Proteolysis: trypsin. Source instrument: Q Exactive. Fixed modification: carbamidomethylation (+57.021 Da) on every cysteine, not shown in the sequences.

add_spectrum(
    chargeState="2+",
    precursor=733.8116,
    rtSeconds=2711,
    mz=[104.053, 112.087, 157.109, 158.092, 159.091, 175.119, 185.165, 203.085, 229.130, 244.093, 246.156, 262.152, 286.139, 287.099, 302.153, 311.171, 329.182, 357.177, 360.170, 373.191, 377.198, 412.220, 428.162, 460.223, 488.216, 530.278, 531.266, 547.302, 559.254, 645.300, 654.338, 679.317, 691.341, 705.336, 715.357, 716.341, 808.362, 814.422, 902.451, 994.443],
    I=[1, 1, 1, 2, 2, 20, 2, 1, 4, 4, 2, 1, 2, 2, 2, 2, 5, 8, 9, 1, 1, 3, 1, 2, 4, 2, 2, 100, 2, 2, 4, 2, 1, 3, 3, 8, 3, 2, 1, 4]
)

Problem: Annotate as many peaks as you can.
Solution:
175.119 y1
262.152 y2
679.317 y6
808.362 y7
994.443 y8
287.099 b3
157.109 y1-H2O
158.092 y1-NH3
112.087 R-NH3 immonium
159.091 W immonium

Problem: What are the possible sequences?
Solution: GNDWWECSAVSR
ID confidence: 0.99

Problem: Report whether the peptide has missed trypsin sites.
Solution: Count: 0.

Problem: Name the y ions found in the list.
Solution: y1, y2, y6, y7 and y8.

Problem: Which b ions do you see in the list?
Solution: b3.

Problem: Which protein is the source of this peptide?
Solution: histidine kinase (FRAAL5212, Q0RFA2), residues 90 to 101.